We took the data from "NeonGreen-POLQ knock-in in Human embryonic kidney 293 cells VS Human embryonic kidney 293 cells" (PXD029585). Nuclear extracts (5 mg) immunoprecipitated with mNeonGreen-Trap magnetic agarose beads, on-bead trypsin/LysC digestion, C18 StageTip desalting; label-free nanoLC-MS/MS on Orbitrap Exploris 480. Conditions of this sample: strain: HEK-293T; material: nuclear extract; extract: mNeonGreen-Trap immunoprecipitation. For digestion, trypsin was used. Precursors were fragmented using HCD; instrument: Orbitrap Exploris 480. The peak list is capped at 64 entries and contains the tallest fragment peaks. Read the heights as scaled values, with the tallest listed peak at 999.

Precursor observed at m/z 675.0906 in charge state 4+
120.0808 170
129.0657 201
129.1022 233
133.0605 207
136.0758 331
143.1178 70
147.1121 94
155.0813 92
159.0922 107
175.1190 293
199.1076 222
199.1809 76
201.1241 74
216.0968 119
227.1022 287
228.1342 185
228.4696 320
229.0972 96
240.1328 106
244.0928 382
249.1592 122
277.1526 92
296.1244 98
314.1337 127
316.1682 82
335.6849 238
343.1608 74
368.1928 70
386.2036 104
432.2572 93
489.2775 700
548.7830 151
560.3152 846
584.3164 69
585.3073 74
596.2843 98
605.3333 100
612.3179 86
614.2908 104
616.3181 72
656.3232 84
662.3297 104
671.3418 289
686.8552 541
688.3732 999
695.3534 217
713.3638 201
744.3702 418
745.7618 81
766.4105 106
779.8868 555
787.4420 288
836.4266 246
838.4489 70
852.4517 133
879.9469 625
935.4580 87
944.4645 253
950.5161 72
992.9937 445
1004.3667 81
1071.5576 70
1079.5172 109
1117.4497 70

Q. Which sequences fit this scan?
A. EKQPMVPESLADYITAAYVEMRR
ID confidence: 99%

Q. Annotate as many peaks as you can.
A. 136.08 imm. Y, 175.12 y1, 240.13 b2-H2O, 296.12 int(PES-H2O), 314.13 int(PES), 368.19 b3-H2O, 386.20 b3, 548.78 y9^2+, 596.28 b5-H2O, 614.29 b5, 662.33 y17^3+, 686.86 y11^2+, 695.35 y18^3+, 713.36 b6, 744.37 y12^2+, 779.89 y13^2+, 836.43 y14^2+, 879.95 y15^2+, 935.46 y16-H2O^2+, 944.46 y16^2+, 992.99 y17^2+, 1079.52 y9-NH3

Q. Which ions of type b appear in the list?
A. b3, b5 and b6.

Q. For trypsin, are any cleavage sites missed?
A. Missed after K2 and R22; count 2.

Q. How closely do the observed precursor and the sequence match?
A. The mass error is +1.1 ppm, as the calculated m/z is 675.0898.